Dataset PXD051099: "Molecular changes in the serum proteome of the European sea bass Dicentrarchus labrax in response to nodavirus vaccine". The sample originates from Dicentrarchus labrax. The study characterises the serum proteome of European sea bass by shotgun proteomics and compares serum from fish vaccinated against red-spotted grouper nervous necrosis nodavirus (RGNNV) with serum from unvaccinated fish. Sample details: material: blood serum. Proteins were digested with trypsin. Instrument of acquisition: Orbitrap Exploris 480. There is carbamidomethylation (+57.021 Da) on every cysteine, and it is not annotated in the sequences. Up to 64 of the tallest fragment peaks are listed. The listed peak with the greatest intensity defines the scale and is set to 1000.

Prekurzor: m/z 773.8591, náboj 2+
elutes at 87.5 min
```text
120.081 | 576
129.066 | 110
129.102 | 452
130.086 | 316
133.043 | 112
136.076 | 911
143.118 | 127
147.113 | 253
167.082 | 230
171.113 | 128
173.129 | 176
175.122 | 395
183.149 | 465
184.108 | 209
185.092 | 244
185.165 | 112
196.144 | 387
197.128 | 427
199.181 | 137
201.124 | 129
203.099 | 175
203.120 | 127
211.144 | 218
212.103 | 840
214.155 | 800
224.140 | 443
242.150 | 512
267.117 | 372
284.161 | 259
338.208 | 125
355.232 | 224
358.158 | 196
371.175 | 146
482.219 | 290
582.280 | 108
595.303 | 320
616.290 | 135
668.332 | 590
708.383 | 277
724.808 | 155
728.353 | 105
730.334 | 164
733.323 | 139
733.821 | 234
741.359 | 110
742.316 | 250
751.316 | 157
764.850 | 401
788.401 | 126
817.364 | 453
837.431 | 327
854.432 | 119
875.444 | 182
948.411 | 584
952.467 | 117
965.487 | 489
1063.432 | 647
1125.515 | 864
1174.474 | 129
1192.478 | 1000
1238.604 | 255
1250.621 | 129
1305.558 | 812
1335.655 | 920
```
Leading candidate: QLIEDMSNYFMR - 90%
Formula: C67H103N17O21S2
Monoisotopic mass: 1545.6956 Da
Precursor error: +5.2 ppm
Matched intensity: 41%
Bond coverage: 8 of 11
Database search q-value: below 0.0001
From protein: Vitellogenin domain-containing protein (pum2, A0A8C4GTF6)
Residues: 2159-2170
Residues whose order the peaks leave open: Q1-L2, Y9-M11
What each peak is: 1192.478 = y9; 136.076 = immonium Y; 1305.558 = y10; 214.155 = a2; 1063.432 = y8; 948.411 = y7; 120.081 = immonium F; 242.150 = b2; 817.364 = b7; 224.140 = b2-H2O; 764.850 = p-H2O²⁺; 175.122 = y1; 355.232 = b3; 358.158 = IED internal; 730.334 = b6; 616.290 = y4; 1174.474 = y9-H2O; 338.208 = b3-NH3; 582.280 = b5-NH3